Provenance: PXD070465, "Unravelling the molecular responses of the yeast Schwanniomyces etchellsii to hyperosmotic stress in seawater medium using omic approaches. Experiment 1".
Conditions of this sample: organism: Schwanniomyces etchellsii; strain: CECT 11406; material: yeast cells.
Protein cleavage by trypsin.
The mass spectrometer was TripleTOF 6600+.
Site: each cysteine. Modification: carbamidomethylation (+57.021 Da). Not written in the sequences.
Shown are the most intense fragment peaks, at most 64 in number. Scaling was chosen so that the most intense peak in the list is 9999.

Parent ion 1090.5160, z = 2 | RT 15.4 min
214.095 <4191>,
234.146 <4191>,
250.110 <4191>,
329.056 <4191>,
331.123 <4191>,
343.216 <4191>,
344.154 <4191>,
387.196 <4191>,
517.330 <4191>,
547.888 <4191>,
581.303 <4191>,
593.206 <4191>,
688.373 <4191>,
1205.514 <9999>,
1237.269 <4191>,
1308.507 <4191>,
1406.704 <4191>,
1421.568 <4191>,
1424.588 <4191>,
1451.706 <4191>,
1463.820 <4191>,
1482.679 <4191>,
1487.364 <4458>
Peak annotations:
b11+: 1205.514
y2+: 234.146
int ENS: 331.123
y5+: 517.330
b13+: 1421.568
What it could be:
1. ANEEENSSEKSSELELIGSK: uncertain
Precursor neutral mass: 2179.017 Da